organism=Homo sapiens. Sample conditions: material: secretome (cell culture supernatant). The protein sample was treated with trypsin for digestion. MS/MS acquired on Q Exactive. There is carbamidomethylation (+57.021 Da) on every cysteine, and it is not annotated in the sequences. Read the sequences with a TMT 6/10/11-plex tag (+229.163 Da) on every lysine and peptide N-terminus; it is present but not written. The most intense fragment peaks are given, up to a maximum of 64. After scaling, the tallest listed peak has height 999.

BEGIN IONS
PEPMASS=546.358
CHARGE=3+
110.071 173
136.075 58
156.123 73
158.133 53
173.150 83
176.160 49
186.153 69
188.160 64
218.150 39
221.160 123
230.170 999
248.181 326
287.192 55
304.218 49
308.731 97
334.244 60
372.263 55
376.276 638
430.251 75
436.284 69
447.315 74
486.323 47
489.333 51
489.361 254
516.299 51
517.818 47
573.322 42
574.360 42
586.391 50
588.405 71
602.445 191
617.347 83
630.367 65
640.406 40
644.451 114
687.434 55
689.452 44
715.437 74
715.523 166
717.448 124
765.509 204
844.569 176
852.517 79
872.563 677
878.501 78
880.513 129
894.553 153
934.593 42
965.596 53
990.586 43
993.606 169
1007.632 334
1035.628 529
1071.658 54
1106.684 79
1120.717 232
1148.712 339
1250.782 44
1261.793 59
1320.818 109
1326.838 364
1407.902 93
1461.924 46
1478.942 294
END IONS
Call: GKVEYLLK
Estimated probability: 99%
Mods: only the fixed ones; Molecular formula: C69[13C]12H136N13[15N]3O18; Explained intensity: 56%; Bonds covered: 7 of 7; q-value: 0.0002; Order not fixed by the main ion series: none
Marked peaks: intact tag (230.170) | b4 (872.563) | y1 (376.276) | b5 (1035.628) | b6 (1148.712) | a5 (1007.632) | y2 (489.361) | a6 (1120.717) | y4 (765.509) | y3 (602.445) | a4 (844.569) | a3 (715.523) | y5 (894.553) | b2 (644.451) | b7 (1261.793) | immonium Y (136.075) | b3^2+ (372.263) | b1 (287.192)